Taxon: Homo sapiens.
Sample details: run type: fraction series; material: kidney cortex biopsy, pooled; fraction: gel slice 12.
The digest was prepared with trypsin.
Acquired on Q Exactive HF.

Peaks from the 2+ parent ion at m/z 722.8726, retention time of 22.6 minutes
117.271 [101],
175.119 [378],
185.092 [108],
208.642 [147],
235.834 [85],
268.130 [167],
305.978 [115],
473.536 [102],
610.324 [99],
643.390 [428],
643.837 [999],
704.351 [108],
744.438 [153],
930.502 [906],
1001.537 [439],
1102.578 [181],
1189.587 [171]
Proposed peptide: ASPSTAGETPSGVKR [firm]
Elemental formula: C59H101N19O23; Error: -0.8 ppm; Matched intensity: 77%; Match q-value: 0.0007; Protein match: Translation initiation factor eIF2B subunit delta (EIF2B4, Q9UI10); Position in protein: 129-143
Peak labels:
175.119  y1
185.092  internal SP
643.390  y6
643.837  y13²⁺
744.438  y7
930.502  y9
1001.537  y10
1102.578  y11